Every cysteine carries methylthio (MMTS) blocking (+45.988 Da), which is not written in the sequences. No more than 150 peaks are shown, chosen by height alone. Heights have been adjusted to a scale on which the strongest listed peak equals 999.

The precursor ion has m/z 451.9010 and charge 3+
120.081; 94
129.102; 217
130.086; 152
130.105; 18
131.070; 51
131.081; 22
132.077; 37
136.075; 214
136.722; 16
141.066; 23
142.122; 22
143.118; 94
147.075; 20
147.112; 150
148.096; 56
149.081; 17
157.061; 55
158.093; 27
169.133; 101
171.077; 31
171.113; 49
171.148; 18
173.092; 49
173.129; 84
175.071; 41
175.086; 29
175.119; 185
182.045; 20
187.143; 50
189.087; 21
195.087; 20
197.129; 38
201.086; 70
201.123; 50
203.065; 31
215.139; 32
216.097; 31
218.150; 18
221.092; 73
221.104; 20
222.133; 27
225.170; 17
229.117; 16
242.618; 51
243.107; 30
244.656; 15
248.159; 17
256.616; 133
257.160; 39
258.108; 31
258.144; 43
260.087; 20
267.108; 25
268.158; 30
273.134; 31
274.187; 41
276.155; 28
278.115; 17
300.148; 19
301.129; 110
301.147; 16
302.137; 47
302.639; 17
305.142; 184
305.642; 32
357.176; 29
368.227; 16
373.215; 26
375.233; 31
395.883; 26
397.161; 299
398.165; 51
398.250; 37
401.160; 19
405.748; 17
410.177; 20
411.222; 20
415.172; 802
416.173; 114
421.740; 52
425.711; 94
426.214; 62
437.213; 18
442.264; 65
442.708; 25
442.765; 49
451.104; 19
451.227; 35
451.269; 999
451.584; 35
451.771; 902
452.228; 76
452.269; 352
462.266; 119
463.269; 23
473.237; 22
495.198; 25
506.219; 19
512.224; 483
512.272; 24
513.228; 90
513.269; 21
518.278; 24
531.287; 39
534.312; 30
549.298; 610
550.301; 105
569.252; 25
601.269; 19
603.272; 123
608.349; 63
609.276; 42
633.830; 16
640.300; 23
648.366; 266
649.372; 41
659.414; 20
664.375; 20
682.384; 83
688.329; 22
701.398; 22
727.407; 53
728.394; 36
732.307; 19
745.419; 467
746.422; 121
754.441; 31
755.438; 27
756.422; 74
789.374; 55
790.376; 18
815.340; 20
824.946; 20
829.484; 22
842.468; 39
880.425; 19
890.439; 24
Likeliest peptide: HYNPPPVSSTVR - 99%
Elemental formula: C60H92N18O18
Theoretical neutral mass: 1352.6837 Da
Precursor error: -1.9 ppm
Bonds covered: 10 of 11
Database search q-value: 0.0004
Precursor neutral mass: 1352.681 Da
Residues whose order the peaks leave open: H1-Y2
Fragment assignments: 136.075 imm(Y), 147.075 internal-SS-CO, 157.061 internal-SS-H2O, 158.093 y1-NH3, 169.133 internal-PV-CO, 171.077 internal-ST-H2O, 173.129 internal-TV-CO, 175.071 internal-SS, 175.119 y1, 189.087 internal-ST, 197.129 internal-PV, 201.123 internal-TV, 256.616 b4^2+, 257.160 y2-NH3, 273.134 a2, 274.187 y2, 278.115 internal-YN, 301.129 b2, 305.142 b5^2+, 305.642 b5^2+ iso1, 373.215 y7^2+, 375.233 y3, 397.161 b3-H2O, 398.165 b3-H2O iso1, 415.172 b3, 416.173 b3 iso1, 421.740 y8^2+, 462.266 y4, 463.269 y4 iso1, 495.198 b4-NH3, 512.224 b4, 513.228 b4 iso1, 518.278 y10-H2O^2+, 531.287 y5-H2O, 549.298 y5, 550.301 y5 iso1, 609.276 b5, 648.366 y6, 649.372 y6 iso1, 727.407 y7-H2O, 728.394 y7-NH3, 745.419 y7, 746.422 y7 iso1, 842.468 y8

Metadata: The biological source of the sample is Marchantia polymorpha. enzyme=trypsin. Fragmentation was carried out by HCD, with Orbitrap Exploris 480 as the instrument.